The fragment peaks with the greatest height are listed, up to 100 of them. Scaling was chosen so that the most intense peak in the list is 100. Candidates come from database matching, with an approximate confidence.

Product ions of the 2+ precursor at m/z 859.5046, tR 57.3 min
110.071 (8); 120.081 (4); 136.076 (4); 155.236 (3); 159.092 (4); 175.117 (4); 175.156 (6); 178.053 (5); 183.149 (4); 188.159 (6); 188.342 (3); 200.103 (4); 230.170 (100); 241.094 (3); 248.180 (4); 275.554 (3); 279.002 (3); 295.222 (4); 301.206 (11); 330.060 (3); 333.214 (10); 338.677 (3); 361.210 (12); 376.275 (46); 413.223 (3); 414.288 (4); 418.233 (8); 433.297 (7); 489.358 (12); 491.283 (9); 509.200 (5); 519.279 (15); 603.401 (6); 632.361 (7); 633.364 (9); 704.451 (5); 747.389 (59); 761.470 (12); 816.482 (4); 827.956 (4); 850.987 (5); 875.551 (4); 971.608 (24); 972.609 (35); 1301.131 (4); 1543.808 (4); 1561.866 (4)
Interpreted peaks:
y1 +K(tmt)	376.275
y2 +I	489.358
y3 +N	603.401
y4 +T	704.451
y5 +G	761.470
y7 +PL	971.608
b1 +(tmt)-M	361.210
b2 +G	418.233
b3 +T	519.279
b4 +L	632.361
b5 +D	747.389
a1	333.214
a3	491.283
precursor-NH3++	850.987
whole tag	230.170
Call: (tmt)-MGTLDPLGTNIK(tmt)
P(correct): 90%
Modified residues: a TMT 6/10/11-plex tag on the N-terminus and a TMT 6/10/11-plex tag on K12
Theoretical neutral mass: 1716.9850 Da
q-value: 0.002
Stretches of unproven order: P6-L7

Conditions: The peptides result from digestion with trypsin.